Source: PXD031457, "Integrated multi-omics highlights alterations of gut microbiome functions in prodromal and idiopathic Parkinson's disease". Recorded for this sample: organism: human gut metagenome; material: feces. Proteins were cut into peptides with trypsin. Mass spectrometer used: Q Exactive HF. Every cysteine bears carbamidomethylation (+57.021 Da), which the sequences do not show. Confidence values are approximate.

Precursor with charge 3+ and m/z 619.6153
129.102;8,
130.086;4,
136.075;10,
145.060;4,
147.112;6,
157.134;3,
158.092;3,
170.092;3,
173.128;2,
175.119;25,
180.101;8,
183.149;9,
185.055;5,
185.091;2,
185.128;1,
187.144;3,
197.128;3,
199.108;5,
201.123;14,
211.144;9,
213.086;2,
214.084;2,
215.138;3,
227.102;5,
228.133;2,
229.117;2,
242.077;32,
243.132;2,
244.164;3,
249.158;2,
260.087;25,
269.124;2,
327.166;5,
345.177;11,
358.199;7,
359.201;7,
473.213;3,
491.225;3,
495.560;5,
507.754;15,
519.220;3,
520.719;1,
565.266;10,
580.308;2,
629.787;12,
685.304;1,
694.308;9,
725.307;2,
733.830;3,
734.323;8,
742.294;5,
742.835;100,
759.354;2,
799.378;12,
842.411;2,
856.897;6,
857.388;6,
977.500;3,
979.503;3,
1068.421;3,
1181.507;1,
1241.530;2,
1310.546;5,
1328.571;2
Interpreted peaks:
175.12	y1 +R
580.31	y4 +YLE
507.75	y7++ +RDY
565.27	y8++ +D
629.79	y9++ +E
694.31	y10++ +E
742.84	y11++ +P
799.38	y12++ +I
856.90	y13++ +D
145.06	b2 +GS
260.09	b3 +D
158.09	y1-NH3
685.30	y10-H2O++
733.83	y11-H2O++
734.32	y11-NH3++
242.08	b3-H2O
183.15	internal IP-CO
199.11	internal PE-CO
201.12	internal DI-CO
211.14	internal IP
215.14	internal LE-CO
227.10	internal PE
229.12	internal DI
243.13	internal LE
742.29	internal PEEDRD
136.08	Imm-Y
857.39	y13++ 13C
Proposed sequence: GSDIPEEDRDYYLER
Conf.: very high
Formula: C79H117N21O31; Precursor mass error: +0.9 ppm; Backbone bonds with an ion: 9 of 14